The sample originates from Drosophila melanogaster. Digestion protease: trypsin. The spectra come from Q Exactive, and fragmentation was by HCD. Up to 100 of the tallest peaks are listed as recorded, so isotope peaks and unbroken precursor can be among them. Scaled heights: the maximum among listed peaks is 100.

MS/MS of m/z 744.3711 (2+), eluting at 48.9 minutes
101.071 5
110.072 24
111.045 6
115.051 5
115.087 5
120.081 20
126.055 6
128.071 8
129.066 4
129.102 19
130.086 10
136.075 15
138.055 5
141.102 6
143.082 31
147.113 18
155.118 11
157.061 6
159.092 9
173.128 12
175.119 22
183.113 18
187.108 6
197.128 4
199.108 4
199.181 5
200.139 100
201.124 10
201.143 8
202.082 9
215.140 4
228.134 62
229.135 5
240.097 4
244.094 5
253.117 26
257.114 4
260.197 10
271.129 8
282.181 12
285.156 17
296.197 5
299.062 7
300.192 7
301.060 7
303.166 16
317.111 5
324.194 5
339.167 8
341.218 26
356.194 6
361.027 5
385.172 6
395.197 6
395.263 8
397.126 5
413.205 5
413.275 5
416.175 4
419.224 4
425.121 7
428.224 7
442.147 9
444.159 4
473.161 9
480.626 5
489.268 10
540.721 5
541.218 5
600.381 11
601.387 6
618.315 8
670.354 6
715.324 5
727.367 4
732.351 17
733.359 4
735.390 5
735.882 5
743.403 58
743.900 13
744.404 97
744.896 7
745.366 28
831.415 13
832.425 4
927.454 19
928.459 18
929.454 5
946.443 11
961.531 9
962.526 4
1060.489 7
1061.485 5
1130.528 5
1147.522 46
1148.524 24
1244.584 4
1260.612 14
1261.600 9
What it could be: {"NLISNDVNENDIK": "99%"}
Mods: none | Molecular formula: C61H102N18O25 | Precursor error: +0.9 ppm | Share of listed intensity explained: 36% | Bonds covered: 10 of 12 | Species: Drosophila melanogaster | Neutral mass: 1486.728 Da | Order not shown by the fragments: N1-L2, N10-D11
Fragment annotation:
y1-H2O: 129.102
y1-NH3: 130.086
y1: 147.113
a2: 200.139
a2 iso1: 201.143
b2: 228.134
b2 iso1: 229.135
y2: 260.197
internal SND: 317.111
b3-NH3: 324.194
b3: 341.218
internal SNDV: 416.175
internal NEND: 473.161
y4: 489.268
y5: 618.315
y6-NH3: 715.324
y6: 732.351
y6 iso1: 733.359
y7: 831.415
y7 iso1: 832.425
y8: 946.443
y9: 1060.489
y9 iso1: 1061.485
y10: 1147.522
y10 iso1: 1148.524
y11: 1260.612